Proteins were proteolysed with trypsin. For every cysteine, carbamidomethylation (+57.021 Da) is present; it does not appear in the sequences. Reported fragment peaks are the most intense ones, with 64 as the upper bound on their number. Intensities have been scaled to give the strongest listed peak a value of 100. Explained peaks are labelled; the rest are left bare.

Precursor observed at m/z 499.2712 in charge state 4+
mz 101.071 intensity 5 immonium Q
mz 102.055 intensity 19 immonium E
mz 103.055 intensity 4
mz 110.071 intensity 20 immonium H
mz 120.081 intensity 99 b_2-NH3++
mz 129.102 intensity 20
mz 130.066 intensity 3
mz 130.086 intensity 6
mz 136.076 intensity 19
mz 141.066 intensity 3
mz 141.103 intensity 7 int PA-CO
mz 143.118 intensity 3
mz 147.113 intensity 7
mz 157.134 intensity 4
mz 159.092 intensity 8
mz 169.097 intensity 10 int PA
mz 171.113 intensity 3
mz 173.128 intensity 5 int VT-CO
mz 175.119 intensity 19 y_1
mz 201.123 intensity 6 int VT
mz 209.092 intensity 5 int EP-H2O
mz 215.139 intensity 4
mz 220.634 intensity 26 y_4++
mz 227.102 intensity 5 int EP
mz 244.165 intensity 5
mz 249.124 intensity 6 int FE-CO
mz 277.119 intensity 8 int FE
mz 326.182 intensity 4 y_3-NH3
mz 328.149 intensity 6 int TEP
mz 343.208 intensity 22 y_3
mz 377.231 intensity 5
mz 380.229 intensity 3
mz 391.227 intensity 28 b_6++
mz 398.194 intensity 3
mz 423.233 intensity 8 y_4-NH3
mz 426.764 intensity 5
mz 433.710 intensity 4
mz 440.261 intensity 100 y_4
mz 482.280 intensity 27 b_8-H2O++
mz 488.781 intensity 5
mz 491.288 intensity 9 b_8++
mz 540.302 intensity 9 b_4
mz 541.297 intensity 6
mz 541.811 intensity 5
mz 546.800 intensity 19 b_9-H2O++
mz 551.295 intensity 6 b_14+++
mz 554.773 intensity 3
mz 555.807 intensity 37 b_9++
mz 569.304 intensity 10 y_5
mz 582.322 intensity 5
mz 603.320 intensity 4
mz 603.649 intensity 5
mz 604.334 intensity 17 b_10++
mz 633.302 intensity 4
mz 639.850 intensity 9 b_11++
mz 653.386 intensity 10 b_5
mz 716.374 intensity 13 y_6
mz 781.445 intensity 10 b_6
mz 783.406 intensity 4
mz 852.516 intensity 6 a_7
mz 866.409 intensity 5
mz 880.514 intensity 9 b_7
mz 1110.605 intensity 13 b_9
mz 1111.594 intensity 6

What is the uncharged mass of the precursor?
Subtract 1.00728 from the m/z and multiply the result by 4: 1993.056 Da.

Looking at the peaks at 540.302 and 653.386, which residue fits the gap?
A difference of 113.084 is observed; it matches leucine or isoleucine (L/I), residue mass 113.084.

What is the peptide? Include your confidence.
RVFHLQVTEPAFEPPAR
Estimated confidence: 0.99
Runners-up: none in contention

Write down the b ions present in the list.
b4, b5, b6, b7, b8, b9, b10, b11 and b14.

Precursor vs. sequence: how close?
The computed m/z is 499.2706; the error is therefore +1.2 ppm.

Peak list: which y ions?
y1, y3, y4, y5 and y6.

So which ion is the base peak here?
m/z 440.261 = y_4; the last 4 residues (PPAR), charge 1+.